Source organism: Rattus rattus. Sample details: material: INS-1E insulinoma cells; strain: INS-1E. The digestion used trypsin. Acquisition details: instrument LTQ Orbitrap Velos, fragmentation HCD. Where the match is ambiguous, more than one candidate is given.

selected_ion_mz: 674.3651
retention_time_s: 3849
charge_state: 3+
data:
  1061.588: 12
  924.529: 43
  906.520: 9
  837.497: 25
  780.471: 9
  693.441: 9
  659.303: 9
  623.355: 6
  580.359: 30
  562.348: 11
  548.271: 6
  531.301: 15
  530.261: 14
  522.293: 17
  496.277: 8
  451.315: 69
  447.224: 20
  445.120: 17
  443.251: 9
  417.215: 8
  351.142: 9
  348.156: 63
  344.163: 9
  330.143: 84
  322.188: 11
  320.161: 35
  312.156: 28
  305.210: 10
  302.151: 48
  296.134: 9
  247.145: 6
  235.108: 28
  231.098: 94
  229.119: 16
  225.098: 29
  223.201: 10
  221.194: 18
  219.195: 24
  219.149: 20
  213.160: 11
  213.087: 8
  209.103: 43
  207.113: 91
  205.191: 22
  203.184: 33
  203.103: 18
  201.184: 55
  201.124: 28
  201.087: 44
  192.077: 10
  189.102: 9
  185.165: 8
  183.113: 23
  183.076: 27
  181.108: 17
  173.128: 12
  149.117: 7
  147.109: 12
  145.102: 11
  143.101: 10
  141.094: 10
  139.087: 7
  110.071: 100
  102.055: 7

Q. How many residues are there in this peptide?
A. It has 16 residues.

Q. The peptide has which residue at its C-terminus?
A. It is lysine (K).

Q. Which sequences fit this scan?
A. [Acetyl]-ASFVTEVLAHSGSLEK[iTRAQ8plex]
Est. probability: 99%

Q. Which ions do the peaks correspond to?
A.
102.06,E immonium
110.07,H immonium
173.13,int. VT-CO
181.11,int. AH-CO
183.08,b2-H2O
183.11,int. VT-H2O
185.17,int. VL-CO
201.09,b2
201.12,int. VT
203.10,int. TE-CO
207.11,int. SF-CO
209.10,int. AH
213.09,int. TE-H2O
213.16,int. VL
219.15,int. FV-CO
225.10,int. HS
229.12,int. EV
231.10,int. TE
235.11,int. SF
247.15,int. FV
296.13,int. AHS
305.21,intact tag
320.16,a3
322.19,int. LAH
330.14,b3-H2O
348.16,b3
443.25,int. TEVL
447.22,b4
451.32,y1
522.29,y7-H2O^2+
530.26,b5-H2O
531.30,y7^2+
548.27,b5
562.35,y2-H2O
580.36,y2
623.36,y9^2+
659.30,b6-H2O
693.44,y3
780.47,y4
837.50,y5
906.52,y6-H2O
924.53,y6
1061.59,y7

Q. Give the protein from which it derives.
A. Centromere/kinetochore protein zw10 homolog (Zw10, Q4V8C2, Rattus norvegicus), residues 2 to 17.